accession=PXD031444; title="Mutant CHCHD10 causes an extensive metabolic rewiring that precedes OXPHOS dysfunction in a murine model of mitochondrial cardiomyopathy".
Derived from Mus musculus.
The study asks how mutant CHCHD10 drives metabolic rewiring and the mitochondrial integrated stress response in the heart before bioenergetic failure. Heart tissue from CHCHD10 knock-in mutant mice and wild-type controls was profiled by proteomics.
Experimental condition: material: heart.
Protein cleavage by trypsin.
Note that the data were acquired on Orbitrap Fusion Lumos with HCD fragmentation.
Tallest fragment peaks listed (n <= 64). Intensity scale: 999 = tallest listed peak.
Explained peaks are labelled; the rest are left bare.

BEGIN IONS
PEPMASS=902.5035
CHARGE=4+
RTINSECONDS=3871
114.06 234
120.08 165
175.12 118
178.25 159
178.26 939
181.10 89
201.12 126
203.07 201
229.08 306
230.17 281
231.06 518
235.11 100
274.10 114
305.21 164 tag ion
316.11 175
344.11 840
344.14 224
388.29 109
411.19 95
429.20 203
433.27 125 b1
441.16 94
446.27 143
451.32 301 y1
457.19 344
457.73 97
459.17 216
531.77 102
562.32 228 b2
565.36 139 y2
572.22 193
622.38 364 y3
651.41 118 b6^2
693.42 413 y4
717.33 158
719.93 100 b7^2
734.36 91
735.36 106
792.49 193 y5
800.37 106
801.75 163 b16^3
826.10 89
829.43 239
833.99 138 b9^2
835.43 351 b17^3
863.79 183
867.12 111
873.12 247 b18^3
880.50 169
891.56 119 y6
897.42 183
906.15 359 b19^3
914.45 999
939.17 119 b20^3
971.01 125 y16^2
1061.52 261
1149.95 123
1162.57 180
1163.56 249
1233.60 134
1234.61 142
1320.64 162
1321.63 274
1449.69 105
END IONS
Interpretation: [TMTpro]-QEPPK[TMTpro]IHLDC[Carbamidomethyl]PGSTPDTIVVVAGNK[TMTpro] with a sodium ion in place of a proton (+21.982 Da); the site is not settled
How sure: 90%
Other contenders: none close
Protein: Myosin-binding protein C, cardiac-type (Mybpc3, Q3UIK0); Observed mass: 3605.985 Da